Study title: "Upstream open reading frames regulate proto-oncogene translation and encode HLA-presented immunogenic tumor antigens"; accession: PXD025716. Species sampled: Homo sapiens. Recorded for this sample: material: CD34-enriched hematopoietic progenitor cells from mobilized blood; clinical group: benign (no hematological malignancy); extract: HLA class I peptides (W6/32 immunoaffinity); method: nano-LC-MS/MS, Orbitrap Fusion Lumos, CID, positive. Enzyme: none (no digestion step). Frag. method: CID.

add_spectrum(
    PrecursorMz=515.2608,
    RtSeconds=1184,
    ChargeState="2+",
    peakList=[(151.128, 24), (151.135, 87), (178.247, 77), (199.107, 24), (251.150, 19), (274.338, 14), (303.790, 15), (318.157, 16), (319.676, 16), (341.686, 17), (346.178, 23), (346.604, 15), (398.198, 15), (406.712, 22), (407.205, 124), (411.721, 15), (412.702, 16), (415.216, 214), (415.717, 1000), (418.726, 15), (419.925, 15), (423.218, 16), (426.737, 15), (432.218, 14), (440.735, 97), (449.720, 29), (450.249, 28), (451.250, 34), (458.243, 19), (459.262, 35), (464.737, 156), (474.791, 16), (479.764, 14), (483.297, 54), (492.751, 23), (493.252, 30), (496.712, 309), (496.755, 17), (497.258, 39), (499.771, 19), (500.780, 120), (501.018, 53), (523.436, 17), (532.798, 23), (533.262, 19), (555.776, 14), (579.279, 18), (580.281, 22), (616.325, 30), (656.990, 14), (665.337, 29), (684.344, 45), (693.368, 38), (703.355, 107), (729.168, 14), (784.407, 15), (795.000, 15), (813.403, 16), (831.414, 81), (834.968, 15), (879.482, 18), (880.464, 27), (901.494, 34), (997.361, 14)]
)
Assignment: TPQSNRPVM
Match confidence: 0.99
Molecular formula: C42H72N14O14S; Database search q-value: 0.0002; Source protein: DNA-directed RNA polymerase II subunit RPB1 (POLR2A, P24928); Species: Homo sapiens
Explained peaks:
- b2, 199.107
- y3, 346.178
- y7-H2O++, 407.205
- b8-NH3++, 432.218
- b8++, 440.735
- y8++, 464.737
- y5, 616.325
- b6, 684.344
- y6, 703.355
- y7-H2O, 813.403
- y7, 831.414
- b8, 880.464